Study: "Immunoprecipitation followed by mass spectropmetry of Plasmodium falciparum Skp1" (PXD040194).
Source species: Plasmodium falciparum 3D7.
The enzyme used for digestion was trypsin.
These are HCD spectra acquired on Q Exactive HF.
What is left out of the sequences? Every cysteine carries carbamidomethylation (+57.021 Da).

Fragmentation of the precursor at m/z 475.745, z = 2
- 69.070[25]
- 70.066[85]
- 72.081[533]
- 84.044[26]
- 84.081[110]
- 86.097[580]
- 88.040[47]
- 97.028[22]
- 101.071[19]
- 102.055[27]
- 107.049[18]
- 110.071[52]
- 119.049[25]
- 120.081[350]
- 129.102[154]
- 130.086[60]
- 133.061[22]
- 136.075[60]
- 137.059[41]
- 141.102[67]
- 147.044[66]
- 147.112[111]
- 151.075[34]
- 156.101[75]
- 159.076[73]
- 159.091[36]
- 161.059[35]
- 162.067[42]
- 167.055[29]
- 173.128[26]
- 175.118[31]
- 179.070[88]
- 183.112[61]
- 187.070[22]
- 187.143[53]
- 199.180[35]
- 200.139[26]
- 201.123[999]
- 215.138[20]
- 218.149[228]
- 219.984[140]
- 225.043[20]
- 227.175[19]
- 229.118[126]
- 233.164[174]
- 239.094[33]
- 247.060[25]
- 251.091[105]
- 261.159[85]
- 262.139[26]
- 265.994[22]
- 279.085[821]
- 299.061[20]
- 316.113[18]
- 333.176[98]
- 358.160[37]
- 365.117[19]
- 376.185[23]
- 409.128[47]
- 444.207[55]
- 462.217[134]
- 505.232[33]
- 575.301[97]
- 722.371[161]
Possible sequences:
1) DIFIEDAK, probability 0.99
Modified residues: none; Formula: C43H67N9O15; Explained intensity: 57%; Backbone bonds with an ion: 6 of 7; Protein: Karyopherin beta (PF3D7_0524000, Q8I3M5); Stretches of unproven order: D1-I2
Peak labels: Imm-E-H2O at 84.04, Imm-K-NH3 at 84.08, Imm-L/I at 86.10, a1 at 88.04, Imm-E at 102.06, Imm-F at 120.08, y1-H2O at 129.10, y1-NH3 at 130.09, y1 at 147.11, internal DA-CO at 159.08, internal DA at 187.07, y2-H2O at 200.14, a2 at 201.12, y2 at 218.15, b2 at 229.12, internal IF-CO at 233.16, internal IF at 261.16, internal EDA at 316.11, y3 at 333.18, internal IED at 358.16, b3 at 376.19, y4-H2O at 444.21, y4 at 462.22, y5 at 575.30, y6 at 722.37